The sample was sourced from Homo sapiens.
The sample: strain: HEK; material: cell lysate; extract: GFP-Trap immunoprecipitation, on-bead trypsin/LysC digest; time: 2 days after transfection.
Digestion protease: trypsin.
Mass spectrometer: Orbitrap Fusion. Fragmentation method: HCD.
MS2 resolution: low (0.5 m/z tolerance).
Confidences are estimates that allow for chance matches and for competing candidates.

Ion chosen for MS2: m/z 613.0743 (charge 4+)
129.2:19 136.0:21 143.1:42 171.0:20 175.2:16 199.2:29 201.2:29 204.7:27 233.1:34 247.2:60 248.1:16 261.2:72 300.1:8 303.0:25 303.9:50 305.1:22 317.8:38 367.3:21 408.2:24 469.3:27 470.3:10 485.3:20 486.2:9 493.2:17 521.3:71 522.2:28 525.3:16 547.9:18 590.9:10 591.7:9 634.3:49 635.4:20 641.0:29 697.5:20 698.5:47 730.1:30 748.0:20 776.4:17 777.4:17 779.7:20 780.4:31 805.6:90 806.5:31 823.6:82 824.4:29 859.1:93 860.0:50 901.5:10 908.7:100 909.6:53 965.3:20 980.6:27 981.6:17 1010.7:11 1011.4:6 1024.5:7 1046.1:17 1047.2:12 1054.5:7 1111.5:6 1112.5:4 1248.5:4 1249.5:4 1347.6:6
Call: RHNLIVASYDVVRNDIDFFR (99%)
Formula: C110H169N33O31; Intensity explained: 49%; Backbone bonds with an ion: 10 of 19; Precursor neutral mass: 2448.268 Da; Order not fixed by the main ion series: R1-N3, S8-Y9, V11-D15, I16-D17
Explained peaks:
129.2 a1+
136.0 imm Y
175.2 y1+
204.7 b3++
261.2 b4++
317.8 b5++
367.3 b6++
408.2 b3+
469.3 y3+
470.3 y3+ 13C
493.2 a4+
521.3 b4+
522.2 b4+ 13C
634.3 b5+
635.4 b5+ 13C
641.0 y10++
697.5 y5+
698.5 y11++
776.4 a7+
823.6 y13++
859.1 y14++
908.7 y15++
965.3 y16++
1054.5 b9+